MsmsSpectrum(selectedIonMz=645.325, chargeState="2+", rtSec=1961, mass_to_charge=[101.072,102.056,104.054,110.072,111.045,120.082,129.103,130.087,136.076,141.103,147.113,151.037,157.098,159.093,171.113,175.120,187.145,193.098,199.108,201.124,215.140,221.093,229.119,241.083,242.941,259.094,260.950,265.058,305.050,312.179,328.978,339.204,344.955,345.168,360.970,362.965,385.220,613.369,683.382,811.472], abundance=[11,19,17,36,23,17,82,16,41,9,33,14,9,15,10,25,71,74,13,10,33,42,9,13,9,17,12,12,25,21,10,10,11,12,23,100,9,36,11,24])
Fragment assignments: 147.113 (y1) | 613.369 (y5) | 811.472 (y7) | 221.093 (b2) | 129.103 (y1-H2O) | 130.087 (y1-NH3) | 385.220 (y3-H2O) | 193.098 (a2) | 339.204 (internal PIQ) | 101.072 (imm Q) | 102.056 (imm E) | 136.076 (imm Y)
Hits:
1) GYEEPTPIQQK (high)
PTMs: none
Calculated monoisotopic mass: 1288.6299 Da
Explained intensity: 40%
Backbone bonds with an ion: 4 of 10
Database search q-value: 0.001
Neutral mass: 1288.635 Da

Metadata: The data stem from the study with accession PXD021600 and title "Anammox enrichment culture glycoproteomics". Species listed for the study: Candidatus Kuenenia stuttgartensis and Candidatus Brocadia sapporoensis. Recorded for this sample: material: enrichment culture biomass. The digestion used trypsin. Fragment spectra were generated by HCD and measured on Q Exactive.